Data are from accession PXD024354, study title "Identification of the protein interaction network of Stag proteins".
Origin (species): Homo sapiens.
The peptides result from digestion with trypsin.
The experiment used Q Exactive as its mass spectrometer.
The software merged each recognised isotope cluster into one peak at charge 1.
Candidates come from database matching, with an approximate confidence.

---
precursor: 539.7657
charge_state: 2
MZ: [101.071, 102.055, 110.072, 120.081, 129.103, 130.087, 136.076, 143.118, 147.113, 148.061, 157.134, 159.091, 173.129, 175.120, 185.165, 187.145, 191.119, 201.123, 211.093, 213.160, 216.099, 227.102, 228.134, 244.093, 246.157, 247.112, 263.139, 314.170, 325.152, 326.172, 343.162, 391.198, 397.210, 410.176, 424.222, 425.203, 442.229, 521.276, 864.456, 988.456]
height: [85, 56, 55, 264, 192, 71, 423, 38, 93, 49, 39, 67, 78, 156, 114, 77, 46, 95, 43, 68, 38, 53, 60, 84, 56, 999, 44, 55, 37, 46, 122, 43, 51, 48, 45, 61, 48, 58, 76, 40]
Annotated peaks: {"y(2)+ +PM": 247.112, "y(3)+ +Y": 410.176, "b(2)+ +QD": 244.093, "b(3)+ +V": 343.162, "b(4)+ +V": 442.229, "b(3)-H2O+": 325.152, "b(4)-H2O+": 424.222, "b(4)-NH3+": 425.203, "a(1)+": 101.071, "a(2)+": 216.099, "internal VL-CO": 185.165, "internal VL": 213.160, "internal LN": 228.134, "internal DVV": 314.170, "internal LNY": 391.198, "Imm-Y": 136.076}
Possible sequences:
- QDVVLNYPM: 0.99
Modified residues: none | Formula: C48H75N11O15S | Monoisotopic mass: 1077.5165 Da | Matched intensity: 56% | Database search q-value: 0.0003 | Taxon: Homo sapiens